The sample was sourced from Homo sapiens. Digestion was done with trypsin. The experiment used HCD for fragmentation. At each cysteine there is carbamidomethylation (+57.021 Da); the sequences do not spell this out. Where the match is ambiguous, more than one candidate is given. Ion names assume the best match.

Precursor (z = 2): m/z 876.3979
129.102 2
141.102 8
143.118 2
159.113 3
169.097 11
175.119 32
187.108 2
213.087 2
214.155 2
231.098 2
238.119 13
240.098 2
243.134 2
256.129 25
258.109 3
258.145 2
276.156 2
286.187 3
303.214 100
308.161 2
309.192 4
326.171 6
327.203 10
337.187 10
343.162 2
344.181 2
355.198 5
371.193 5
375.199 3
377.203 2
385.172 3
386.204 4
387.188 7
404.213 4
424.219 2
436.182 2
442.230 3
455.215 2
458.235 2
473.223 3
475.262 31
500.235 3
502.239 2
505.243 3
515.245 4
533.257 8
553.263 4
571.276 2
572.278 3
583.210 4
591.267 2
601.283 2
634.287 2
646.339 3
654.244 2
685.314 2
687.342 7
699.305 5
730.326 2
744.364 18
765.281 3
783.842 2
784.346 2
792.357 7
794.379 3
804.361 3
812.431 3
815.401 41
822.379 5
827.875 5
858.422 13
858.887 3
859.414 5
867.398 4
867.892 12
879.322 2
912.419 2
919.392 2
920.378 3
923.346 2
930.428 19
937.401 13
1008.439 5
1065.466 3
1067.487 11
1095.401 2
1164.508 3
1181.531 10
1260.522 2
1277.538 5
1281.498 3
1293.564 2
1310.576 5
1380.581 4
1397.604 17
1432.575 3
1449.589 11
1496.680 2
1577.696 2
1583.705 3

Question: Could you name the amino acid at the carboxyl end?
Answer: R = arginine.

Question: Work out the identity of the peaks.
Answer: 141.102 (a(2)), 159.113 (internal-SV-CO), 169.097 (b(2)), 175.119 (y(1)), 187.108 (internal-SV), 213.087 (internal-PD), 238.119 (b(3)-H2O), 256.129 (b(3)), 258.145 (internal-ASV), 286.187 (y(2)-NH3), 303.214 (y(2)), 327.203 (a(4)), 337.187 (b(4)-H2O), 355.198 (b(4)), 424.219 (b(5)-H2O), 442.230 (b(5)), 458.235 (y(4)-NH3), 475.262 (y(4)), 553.263 (b(6)-H2O), 571.276 (b(6)), 572.278 (y(5)-H2O), 591.267 (y(11)(2+)), 685.314 (b(7)), 687.342 (y(6)), 699.305 (y(13)(2+)), 744.364 (y(7)), 783.842 (y(15)-NH3(2+)), 784.346 (y(15)-NH3(2+) iso1), 792.357 (y(15)(2+)), 794.379 (a(8)), 804.361 (b(8)-H2O), 815.401 (y(8)), 822.379 (b(8)), 827.875 (y(16)(2+)), 867.398 (p-H2O(2+)), 867.892 (p-NH3(2+)), 912.419 (y(9)-H2O), 919.392 (b(9)-H2O), 920.378 (b(9)-NH3), 930.428 (y(9)), 937.401 (b(9)), 1008.439 (b(10)), 1065.466 (b(11)), 1067.487 (y(10)), 1164.508 (y(11)-NH3), 1181.531 (y(11)), 1260.522 (b(13)-NH3), 1277.538 (b(13)), 1310.576 (y(12)), 1380.581 (y(13)-NH3), 1397.604 (y(13)), 1449.589 (b(15)), 1496.680 (y(14)), 1577.696 (b(16)), 1583.705 (y(15))

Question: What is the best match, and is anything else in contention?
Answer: PASVSENHDAGPDGDKR
Confidence in the match: secure
Other possibilities: nothing close